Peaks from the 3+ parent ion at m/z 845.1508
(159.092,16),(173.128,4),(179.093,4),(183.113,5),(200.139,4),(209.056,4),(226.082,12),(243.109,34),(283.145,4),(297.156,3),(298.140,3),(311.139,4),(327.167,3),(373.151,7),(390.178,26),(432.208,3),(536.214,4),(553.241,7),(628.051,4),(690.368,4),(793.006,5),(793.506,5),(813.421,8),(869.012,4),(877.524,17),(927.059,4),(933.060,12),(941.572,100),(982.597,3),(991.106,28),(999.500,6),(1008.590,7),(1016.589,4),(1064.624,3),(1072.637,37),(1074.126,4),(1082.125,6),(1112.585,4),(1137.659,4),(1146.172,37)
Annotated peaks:
| m/z | ion |
|---|---|
| 941.57 | y(17)(2+) |
| 1072.64 | y(19)(2+) |
| 1146.17 | y(20)(2+) |
| 243.11 | b(2) |
| 991.11 | y(18)(2+) |
| 390.18 | b(3) |
| 933.06 | y(17)-NH3(2+) |
| 226.08 | b(2)-NH3 |
| 553.24 | b(4) |
| 373.15 | b(3)-NH3 |
| 793.51 | y(14)(2+) isotope |
| 793.01 | y(14)(2+) |
| 1137.66 | y(20)-NH3(2+) |
| 311.14 | int. FY |
| 200.14 | int. AK |
| 536.21 | b(4)-NH3 |
| 283.15 | int. FY-CO |
| 982.60 | y(18)-NH3(2+) |
| 298.14 | int. PAE |
Putative IDs:
1) NQFYVPAEAKLAFVVRIRGINK | tentative
Observed mass: 2532.431 Da

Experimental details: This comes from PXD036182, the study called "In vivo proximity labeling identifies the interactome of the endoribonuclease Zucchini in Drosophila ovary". The sample comes from Drosophila melanogaster. Digestion: trypsin. Spectra from Orbitrap Eclipse, fragmentation method HCD.